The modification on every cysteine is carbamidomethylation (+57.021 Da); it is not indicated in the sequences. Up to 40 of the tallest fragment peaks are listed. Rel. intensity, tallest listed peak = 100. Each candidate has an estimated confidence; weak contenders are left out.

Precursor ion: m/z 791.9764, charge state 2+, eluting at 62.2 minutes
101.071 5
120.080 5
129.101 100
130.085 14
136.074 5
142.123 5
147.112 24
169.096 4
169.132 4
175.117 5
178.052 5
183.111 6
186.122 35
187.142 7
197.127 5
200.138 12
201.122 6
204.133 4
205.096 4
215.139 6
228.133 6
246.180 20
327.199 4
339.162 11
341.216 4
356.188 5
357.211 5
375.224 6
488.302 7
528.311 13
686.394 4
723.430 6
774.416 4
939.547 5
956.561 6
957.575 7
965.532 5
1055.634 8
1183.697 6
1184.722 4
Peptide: LTGKQVQLNILEVK 0.99
Modifications: none
Molecular formula: C71H127N19O21
Precursor mass error: -4.5 ppm
Share of listed intensity explained: 63%
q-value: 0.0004
Protein match: Small ribosomal subunit protein uS3 (rpsC, Q9L0D4)
Location: 93-106
Taxon: Streptomyces coelicolor
Ions assigned:
101.071  imm. Q
129.101  y1-H2O
130.085  y1-NH3
147.112  y1
187.142  a2
197.127  b2-H2O
215.139  b2
246.180  y2
341.216  int VQL
356.188  int QVQ
357.211  y3-H2O
375.224  y3
488.302  y4
528.311  b5
939.547  y8-NH3
956.561  y8
965.532  b9-NH3
1055.634  y9
1183.697  y10

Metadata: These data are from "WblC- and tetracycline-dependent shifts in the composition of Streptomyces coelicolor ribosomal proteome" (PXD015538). The sample originates from Streptomyces coelicolor A3(2). Conditions of this sample: strain: A3(2); material: 70S ribosome fraction; genotype: wblC deletion mutant; treatment: tetracycline; dose: 0.25 µg/ml; time: 2 h. The protein sample was treated with trypsin for digestion. The instrument was Q Exactive, and the fragmentation method was HCD.